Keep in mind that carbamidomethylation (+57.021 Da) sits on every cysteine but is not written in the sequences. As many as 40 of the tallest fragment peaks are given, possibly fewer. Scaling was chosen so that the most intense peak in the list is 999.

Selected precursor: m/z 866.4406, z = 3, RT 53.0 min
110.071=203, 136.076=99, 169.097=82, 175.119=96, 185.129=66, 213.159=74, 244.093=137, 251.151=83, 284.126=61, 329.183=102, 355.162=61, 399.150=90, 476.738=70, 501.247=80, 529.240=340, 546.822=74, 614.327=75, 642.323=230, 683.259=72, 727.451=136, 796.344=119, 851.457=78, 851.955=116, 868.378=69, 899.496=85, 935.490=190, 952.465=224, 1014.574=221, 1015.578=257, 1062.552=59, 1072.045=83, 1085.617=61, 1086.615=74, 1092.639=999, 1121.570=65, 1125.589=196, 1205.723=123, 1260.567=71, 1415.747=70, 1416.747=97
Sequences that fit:
- GEGIVN[Deamidated]GTPEQVWDCVKPLAGTLR (30%)
- GEGIVNGTPEQ[Deamidated]VWDCVKPLAGTLR (25%)
- something unlisted (45%)
The site of the modification is ambiguous.
Measured neutral mass: 2596.300 Da
Matched peaks under the best match:
175.119: y1
727.451: y7
1415.747: y12
244.093: b3
1062.552: y19-H2O^2+
1416.747: y12 isotope

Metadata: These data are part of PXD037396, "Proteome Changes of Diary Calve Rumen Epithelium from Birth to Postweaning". This one is from Bos taurus. Recorded for this sample: strain: Holstein; material: rumen epithelium. Proteolysis: trypsin. Fragmentation was carried out by HCD, with Q Exactive HF as the instrument.